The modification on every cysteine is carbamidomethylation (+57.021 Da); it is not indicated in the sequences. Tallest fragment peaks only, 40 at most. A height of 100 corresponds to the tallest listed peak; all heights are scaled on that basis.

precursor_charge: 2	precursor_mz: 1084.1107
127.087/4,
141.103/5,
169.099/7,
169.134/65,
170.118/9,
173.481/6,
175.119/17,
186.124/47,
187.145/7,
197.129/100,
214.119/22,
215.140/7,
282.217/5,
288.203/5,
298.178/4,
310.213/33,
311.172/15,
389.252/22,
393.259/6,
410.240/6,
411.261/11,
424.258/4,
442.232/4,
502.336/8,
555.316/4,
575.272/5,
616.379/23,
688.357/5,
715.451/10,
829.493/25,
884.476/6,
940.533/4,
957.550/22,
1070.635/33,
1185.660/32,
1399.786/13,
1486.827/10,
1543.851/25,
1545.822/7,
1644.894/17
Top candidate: NVPVITGSK[hydroxyisobutyryl]DLQNVNITLR - 0.90
Modifications: hydroxyisobutyrylation on K9
Calculated monoisotopic mass: 2166.2008 Da
Precursor mass error: +2.8 ppm
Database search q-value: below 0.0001
Neutral mass: 2166.207 Da
Labelled peaks:
| m/z | ion |
|---|---|
| 169.134 | internal VP-CO |
| 175.119 | y1 |
| 186.124 | a2 |
| 187.145 | internal IT-CO |
| 197.129 | internal VP |
| 214.119 | b2 |
| 215.140 | internal IT |
| 288.203 | y2 |
| 310.213 | internal PVI |
| 311.172 | b3 |
| 389.252 | y3 |
| 410.240 | b4 |
| 411.261 | internal PVIT |
| 502.336 | y4 |
| 555.316 | internal PVITGS |
| 616.379 | y5 |
| 715.451 | y6 |
| 829.493 | y7 |
| 957.550 | y8 |
| 1070.635 | y9 |
| 1185.660 | y10 |
| 1399.786 | y11 |
| 1486.827 | y12 |
| 1543.851 | y13 |
| 1644.894 | y14 |

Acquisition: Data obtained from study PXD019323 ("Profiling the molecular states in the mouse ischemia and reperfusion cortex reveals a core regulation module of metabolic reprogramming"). The biological source of the sample is Mus musculus. enzyme=trypsin. The fragmentation method was HCD, and the measurements were made on Q Exactive Plus.